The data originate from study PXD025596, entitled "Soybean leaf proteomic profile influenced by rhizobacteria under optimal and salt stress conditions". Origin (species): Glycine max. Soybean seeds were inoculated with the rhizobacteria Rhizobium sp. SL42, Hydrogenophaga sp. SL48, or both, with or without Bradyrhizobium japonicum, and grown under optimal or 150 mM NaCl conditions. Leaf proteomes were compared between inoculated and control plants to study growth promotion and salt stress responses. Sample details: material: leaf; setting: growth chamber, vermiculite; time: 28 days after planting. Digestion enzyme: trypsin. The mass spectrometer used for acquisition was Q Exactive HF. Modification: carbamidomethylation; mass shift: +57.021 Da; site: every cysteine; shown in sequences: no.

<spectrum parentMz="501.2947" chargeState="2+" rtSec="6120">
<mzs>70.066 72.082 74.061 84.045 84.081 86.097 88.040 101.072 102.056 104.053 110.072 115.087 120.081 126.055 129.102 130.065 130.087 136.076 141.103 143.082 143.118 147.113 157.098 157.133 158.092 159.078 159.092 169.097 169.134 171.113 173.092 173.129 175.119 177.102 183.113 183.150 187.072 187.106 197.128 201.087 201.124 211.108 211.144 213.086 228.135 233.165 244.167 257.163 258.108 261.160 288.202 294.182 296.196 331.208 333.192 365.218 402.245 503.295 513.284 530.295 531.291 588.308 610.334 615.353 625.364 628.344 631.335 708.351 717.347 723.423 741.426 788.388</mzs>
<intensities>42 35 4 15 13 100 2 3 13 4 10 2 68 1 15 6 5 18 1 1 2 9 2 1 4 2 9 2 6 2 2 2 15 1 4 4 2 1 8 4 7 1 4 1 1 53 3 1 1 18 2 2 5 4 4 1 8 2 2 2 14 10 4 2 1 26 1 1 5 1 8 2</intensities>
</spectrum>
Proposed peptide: FILPPTWK - 98%
Formula: C52H76N10O10
Bonds covered: 5 of 7
Matched peaks: 70.066 imm P, 74.061 imm T, 84.081 imm K-NH3, 86.097 imm L/I, 120.081 imm F, 129.102 y1-H2O, 130.087 y1-NH3, 147.113 y1, 159.092 imm W, 183.150 internal LP-CO, 211.144 internal LP, 233.165 a2, 261.160 b2, 333.192 y2, 513.284 y4-H2O, 531.291 y4, 610.334 y5-H2O, 628.344 y5, 723.423 y6-H2O, 741.426 y6